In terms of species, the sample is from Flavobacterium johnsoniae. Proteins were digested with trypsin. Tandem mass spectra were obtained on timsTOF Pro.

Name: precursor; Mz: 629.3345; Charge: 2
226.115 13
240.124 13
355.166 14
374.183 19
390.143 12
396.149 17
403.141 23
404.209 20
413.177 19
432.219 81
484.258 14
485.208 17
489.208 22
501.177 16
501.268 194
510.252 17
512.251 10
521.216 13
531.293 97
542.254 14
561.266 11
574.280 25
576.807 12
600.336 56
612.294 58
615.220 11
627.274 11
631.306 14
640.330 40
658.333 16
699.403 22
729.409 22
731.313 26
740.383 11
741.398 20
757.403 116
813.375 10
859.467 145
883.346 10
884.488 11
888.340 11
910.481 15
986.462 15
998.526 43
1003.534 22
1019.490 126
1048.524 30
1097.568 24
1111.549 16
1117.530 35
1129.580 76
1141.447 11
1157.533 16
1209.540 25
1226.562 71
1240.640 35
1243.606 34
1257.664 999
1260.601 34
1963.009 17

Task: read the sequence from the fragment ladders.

From precursor m/z 629.3345 and charge 2+, the neutral mass comes to 1256.654 Da.

y series (read from the C-terminus; start 19.018, water plus a proton):
y? 404.209: +385.191 = a gap, not read here
y? 501.268: +97.059 = P
y? 600.336: +99.068 = V
y? 699.403: +99.067 = V
y? 884.488: +185.085 = possibly A + N, or G + Q (order not shown)
y? 998.526: +114.038 = N
y? 1129.580: +131.054 = M
Subtracting the last y ion from MH+: 128.08 = K

b series, N-terminal residue first, counted from a proton (1.007):
b? 374.183: +373.176 = a gap, not read here
b? 658.333: +284.150 = possibly Q + R (order not shown)
b? 757.403: +99.070 = V
b? 1111.549: +354.146 = a gap, not read here
Final b -> MH+ less water: 128.10 = K

The complement of y 404.209 lies 257.09 from b 1111.549: possibly C(+57.02) + P, or E + Q (order not shown)

Together the steps give KMN(185.085 Da)VVP(257.09 Da)K, with each open stretch written as its mass.

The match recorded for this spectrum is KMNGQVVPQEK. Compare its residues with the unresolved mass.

The gap of 185.085 is GQ, calculated 185.080.
The gap of 257.09 is QE, calculated 257.101.
Total: 1256.655 Da calculated, 1256.654 Da from the precursor.

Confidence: very high, 99%
Ion assignments:
1257.664  precursor
501.268  y4
757.403  b7
1129.580  y10
600.336  y5
998.526  y9
640.330  b6-18
699.403  y6
729.409  a7
404.209  y3
374.183  b3
658.333  b6
1111.549  b10
884.488  y8
740.383  b7-17